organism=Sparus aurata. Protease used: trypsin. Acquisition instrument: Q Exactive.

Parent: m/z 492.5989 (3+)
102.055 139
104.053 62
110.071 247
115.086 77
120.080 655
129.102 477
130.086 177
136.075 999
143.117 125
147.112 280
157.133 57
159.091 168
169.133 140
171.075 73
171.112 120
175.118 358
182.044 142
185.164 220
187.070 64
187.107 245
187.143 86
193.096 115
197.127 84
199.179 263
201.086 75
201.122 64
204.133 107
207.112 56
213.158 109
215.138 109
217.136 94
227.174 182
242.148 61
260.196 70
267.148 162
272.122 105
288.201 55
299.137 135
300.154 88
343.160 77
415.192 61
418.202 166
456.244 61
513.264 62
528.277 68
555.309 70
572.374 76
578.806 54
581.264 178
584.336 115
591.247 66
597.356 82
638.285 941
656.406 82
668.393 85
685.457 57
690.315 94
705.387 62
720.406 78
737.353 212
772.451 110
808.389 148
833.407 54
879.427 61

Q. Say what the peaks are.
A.
102.06 immonium E
136.08 immonium Y
175.12 y1
199.18 a2
227.17 b2
242.15 internal AAV
272.12 internal AEA
300.15 internal VAE
343.16 internal AEAA
418.20 y3
581.26 y4
597.36 b6
638.29 y5
668.39 b7
737.35 y6
808.39 y7
879.43 y8

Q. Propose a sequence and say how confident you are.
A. LLVAEAAAVGYQDR (confidence 0.99)

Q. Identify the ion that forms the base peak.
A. m/z: 136.075 | Ion: immonium Y | Description: the immonium ion of tyrosine

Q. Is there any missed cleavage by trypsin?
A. None were missed.

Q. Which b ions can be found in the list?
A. b2, b6 and b7.

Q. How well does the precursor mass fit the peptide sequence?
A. Calculation gives m/z 492.5999, hence an error of -2.1 ppm.